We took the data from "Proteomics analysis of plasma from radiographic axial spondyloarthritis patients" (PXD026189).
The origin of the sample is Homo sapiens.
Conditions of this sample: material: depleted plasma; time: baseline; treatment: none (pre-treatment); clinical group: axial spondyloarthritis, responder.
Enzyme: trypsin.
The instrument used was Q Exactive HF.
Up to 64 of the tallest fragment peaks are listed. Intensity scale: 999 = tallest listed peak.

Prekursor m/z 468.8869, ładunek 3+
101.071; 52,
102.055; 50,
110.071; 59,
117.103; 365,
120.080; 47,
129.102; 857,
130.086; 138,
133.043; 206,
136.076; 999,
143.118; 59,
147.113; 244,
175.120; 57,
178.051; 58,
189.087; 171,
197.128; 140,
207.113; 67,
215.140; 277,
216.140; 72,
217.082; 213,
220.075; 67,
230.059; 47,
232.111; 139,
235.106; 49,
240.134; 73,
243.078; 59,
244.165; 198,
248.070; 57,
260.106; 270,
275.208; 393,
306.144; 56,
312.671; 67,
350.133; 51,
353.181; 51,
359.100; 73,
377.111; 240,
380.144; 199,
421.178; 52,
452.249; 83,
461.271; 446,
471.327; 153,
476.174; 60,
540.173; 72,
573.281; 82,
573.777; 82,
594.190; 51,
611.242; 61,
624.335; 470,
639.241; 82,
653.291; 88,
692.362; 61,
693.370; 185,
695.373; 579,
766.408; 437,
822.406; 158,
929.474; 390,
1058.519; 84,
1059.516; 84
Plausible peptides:
* VC(cam)SQ(deam)YAAYGEKK (98%)
Mods: carbamidomethylation on C2 and deamidation on Q4; Elemental formula: C61H93N15O21S; Theoretical neutral mass: 1403.6391 Da; Intensity explained: 75%; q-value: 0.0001; From protein: Vitamin D-binding protein (GC, P02774); Protein positions: 219-230; Organism: Homo sapiens; Observed mass: 1403.639 Da; Order not shown by the fragments: G9-E10
Ion assignments: [(147.11, "y1 +K"), (275.21, "y2 +K"), (461.27, "y4 +GE"), (624.34, "y5 +Y"), (312.67, "y5++"), (695.37, "y6 +A"), (766.41, "y7 +A"), (929.47, "y8 +Y"), (1058.52, "y9 +Q(deam)"), (573.28, "y10++ +S"), (653.29, "y11++ +C(cam)"), (260.11, "b2 +VC(cam)"), (639.24, "b5 +SQ(deam)Y"), (129.10, "y1-H2O"), (130.09, "y1-NH3"), (232.11, "a2"), (189.09, "int SQ(deam)-CO"), (207.11, "int YA-CO"), (217.08, "int SQ(deam)"), (220.08, "int C(cam)S-CO"), (230.06, "int C(cam)S-H2O"), (235.11, "int YA"), (248.07, "int C(cam)S"), (306.14, "int YAA"), (350.13, "int YGE"), (359.10, "int C(cam)SQ(deam)-H2O"), (377.11, "int C(cam)SQ(deam)"), (380.14, "int SQ(deam)Y"), (540.17, "int C(cam)SQ(deam)Y"), (102.06, "immonium E"), (133.04, "immonium C(cam)"), (136.08, "immonium Y"), (1059.52, "y9 M+1")]